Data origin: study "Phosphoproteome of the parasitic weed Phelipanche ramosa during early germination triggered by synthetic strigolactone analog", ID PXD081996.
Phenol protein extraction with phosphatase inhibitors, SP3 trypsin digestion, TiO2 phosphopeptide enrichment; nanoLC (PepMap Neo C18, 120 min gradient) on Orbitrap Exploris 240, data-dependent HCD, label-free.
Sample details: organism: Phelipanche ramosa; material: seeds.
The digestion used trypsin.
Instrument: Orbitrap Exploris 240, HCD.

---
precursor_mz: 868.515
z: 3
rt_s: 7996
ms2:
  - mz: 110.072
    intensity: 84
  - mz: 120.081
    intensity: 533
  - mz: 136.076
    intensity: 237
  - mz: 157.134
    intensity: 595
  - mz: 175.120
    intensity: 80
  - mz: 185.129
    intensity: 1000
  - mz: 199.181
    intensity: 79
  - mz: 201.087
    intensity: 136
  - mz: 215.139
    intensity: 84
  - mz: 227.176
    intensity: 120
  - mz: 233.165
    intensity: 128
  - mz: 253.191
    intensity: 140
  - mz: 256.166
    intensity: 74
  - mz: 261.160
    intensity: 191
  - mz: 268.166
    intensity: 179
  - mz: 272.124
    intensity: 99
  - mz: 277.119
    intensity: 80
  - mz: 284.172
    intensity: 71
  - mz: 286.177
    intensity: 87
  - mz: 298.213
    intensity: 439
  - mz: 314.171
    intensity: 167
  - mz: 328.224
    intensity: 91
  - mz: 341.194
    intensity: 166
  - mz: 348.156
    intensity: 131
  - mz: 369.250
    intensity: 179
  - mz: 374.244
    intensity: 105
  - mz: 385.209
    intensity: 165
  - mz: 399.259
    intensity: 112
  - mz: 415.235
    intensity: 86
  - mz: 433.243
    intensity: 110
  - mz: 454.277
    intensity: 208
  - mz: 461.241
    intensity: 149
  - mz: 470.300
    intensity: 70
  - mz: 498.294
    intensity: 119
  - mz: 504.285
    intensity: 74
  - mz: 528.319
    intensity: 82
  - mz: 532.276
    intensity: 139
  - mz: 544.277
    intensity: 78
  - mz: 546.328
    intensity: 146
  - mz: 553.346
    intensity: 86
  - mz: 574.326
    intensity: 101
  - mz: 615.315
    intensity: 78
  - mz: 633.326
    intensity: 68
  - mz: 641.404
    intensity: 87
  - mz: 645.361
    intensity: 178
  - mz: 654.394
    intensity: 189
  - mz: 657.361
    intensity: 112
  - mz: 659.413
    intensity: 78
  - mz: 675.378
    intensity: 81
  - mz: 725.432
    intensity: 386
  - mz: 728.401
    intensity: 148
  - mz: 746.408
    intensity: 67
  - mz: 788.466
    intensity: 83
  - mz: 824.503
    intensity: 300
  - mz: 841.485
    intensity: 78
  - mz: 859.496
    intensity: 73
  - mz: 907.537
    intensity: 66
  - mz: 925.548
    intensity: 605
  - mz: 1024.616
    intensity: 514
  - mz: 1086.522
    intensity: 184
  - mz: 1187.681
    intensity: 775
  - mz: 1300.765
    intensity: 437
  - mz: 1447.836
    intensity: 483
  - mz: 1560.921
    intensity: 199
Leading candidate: ALIAEFIATLLFLYVTVATVIGHK 0.50; AIIAEFIATLLFLYVTVATVIGHK 0.50
The sequence fits with Ile and with Leu.
Precursor neutral mass: 2602.523 Da
Explained peaks under the best match: y2 (284.172), y3 (341.194), y4 (454.277), y5 (553.346), y6 (654.394), y7 (725.432), y8 (824.503), y9 (925.548), y10 (1024.616), y11 (1187.681), y12 (1300.765), y13 (1447.836), y14 (1560.921), b2 (185.129), b3 (298.213), b4 (369.250), b5 (498.294), b6 (645.361), y9-H2O (907.537), a2 (157.134), a5 (470.300), int LI-CO (199.181), int AE (201.087), int TL (215.139), int LI (227.176), int FI-CO (233.165), int FI (261.160), int IAT-H2O (268.166), int EF (277.119), int IAT (286.177), int IAE (314.171), int TLL (328.224), int AEF (348.156), int LLF (374.244), int IATL (399.259), int FIAT (433.243), int IAEF (461.241), imm H (110.072), imm F (120.081), imm Y (136.076)